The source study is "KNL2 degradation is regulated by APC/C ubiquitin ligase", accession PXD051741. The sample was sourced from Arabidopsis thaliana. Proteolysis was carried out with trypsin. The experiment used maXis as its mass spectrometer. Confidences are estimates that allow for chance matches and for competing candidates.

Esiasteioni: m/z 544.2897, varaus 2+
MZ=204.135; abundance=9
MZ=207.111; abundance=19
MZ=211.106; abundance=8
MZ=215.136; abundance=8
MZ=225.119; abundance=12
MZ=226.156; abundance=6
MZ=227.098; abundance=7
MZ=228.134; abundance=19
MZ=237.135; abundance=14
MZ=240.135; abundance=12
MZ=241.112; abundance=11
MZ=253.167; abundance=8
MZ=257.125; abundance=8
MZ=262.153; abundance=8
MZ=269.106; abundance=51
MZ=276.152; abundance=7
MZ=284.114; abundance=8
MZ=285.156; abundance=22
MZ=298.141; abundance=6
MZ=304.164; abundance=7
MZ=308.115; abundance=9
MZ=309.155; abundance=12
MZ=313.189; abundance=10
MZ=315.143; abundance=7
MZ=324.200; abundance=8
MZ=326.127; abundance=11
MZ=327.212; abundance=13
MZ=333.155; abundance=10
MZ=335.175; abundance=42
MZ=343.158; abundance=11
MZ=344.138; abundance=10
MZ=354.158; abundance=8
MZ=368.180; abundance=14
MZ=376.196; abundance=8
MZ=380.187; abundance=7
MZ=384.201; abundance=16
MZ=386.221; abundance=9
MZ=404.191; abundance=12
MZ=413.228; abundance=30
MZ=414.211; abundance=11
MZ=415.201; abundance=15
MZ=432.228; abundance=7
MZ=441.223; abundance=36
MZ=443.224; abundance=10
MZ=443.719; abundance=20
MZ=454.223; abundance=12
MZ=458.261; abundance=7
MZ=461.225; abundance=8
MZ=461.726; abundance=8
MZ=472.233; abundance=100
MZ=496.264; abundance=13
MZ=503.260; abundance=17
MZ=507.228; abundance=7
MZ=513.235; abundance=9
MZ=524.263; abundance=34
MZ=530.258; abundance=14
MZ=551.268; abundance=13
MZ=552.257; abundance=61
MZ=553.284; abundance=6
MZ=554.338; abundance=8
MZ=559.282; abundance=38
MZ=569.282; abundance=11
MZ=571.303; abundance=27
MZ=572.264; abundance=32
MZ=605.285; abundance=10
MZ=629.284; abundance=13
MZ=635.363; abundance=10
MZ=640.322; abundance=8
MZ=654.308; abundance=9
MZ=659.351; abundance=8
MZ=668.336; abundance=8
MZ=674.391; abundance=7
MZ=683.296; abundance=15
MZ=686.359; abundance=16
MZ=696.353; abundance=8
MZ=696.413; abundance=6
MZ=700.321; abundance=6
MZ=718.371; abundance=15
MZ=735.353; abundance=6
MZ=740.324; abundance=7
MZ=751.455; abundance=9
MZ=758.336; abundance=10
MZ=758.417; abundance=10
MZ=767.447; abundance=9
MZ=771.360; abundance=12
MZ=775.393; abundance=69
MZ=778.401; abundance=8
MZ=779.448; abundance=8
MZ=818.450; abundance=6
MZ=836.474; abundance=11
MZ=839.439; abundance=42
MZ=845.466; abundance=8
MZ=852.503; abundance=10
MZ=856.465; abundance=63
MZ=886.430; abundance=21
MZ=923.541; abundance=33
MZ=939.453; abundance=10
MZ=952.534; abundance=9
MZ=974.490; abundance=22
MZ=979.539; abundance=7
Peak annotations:
| m/z | ion |
|---|---|
| 204.135 | y2+ |
| 335.175 | y3+ |
| 472.233 | y4+ |
| 571.303 | y5+ |
| 718.371 | y6+ |
| 775.393 | y7+ |
| 974.490 | y9+ |
| 313.189 | b3+ |
| 454.223 | y4-H2O+ |
| 886.430 | y8-NH3+ |
| 443.719 | y8-NH3++ |
| 257.125 | internal-AQG |
| 304.164 | internal-GFV |
| 326.127 | internal-HMG |
| 333.155 | internal-QGF |
| 384.201 | internal-FVH |
| 404.191 | internal-AQGF |
| 432.228 | internal-QGFV |
| 441.223 | internal-GFVH |
Matches:
  IAQGFVHMGK | 99%
Modified residues: none
Chemical formula: C49H78N14O12S
Precursor error: +0.4 ppm
Intensity explained: 29%
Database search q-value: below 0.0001
Precursor neutral mass: 1086.565 Da